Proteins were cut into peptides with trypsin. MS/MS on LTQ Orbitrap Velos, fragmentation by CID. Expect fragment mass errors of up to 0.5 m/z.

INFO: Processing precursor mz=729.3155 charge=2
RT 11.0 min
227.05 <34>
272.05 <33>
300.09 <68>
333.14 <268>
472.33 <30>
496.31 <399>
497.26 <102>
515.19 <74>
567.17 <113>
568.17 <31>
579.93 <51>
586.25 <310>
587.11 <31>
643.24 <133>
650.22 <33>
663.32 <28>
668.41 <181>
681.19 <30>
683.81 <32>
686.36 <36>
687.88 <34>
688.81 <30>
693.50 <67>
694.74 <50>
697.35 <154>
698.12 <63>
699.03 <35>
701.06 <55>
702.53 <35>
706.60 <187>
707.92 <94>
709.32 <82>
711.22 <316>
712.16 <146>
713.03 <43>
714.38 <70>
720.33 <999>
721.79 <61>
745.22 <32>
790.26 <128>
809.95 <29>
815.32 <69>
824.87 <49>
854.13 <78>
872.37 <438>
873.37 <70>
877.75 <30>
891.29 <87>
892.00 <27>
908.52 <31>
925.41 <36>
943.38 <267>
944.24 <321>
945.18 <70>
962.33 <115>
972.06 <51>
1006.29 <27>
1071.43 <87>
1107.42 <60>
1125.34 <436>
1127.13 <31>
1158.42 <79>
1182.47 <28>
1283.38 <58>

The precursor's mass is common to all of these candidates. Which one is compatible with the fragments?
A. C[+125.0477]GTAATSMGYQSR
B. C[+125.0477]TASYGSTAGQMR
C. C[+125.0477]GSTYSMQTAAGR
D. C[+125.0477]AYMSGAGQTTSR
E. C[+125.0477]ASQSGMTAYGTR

Candidate E. The counts of b and y ions that match are 3 for A, 3 for B, 2 for C, 6 for D and 17 for E.

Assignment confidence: confident
Fragment assignments:
m/z 720.33: parent-H2O^2+
m/z 1125.34: b10
m/z 496.31: y4
m/z 944.24: b9-H2O
m/z 333.14: y3
m/z 943.38: y9
m/z 668.41: y6
m/z 790.26: b7
m/z 962.33: b9
m/z 567.17: y5
m/z 497.26: y4 M+1
m/z 891.29: b8
m/z 1071.43: y10
m/z 1158.42: y11
m/z 515.19: b4
m/z 945.18: b9-H2O M+1
m/z 300.09: b2
m/z 1107.42: b10-H2O
m/z 1283.38: b12
m/z 925.41: y9-H2O
m/z 650.22: y6-H2O
m/z 272.05: a2
m/z 568.17: y5 M+1
m/z 472.33: y9^2+
m/z 1182.47: b11